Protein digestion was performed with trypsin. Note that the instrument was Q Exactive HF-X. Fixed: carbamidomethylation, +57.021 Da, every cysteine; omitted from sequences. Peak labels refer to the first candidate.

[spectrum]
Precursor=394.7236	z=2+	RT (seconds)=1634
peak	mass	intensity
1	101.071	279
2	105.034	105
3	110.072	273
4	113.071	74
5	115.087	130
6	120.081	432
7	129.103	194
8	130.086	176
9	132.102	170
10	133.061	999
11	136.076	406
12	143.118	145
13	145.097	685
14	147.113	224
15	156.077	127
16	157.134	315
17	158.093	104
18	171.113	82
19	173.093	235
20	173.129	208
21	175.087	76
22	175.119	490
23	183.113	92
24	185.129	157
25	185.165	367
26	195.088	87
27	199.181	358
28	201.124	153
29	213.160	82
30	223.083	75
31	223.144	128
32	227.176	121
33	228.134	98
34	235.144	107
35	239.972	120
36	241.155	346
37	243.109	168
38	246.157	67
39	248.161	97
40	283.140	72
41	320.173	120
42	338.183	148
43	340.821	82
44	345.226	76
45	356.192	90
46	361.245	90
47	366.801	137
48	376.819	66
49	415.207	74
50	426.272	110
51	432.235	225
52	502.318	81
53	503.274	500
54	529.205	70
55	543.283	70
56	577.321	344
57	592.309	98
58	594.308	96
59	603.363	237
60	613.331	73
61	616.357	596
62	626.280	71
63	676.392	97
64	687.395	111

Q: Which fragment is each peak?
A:
175.119	y1
246.157	y2
432.235	y3
503.274	y4
616.357	y5
687.395	y6
173.093	b2
158.093	y1-NH3
415.207	y3-NH3
145.097	a2

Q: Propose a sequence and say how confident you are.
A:
1) TAIAWAR	99%

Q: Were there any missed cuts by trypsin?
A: Missed cleavages: none.

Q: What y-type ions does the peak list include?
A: y1, y2, y3, y4, y5 and y6.

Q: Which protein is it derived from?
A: Esterase LipC (lipC, P96402, Mycobacterium tuberculosis), residues 212 to 218.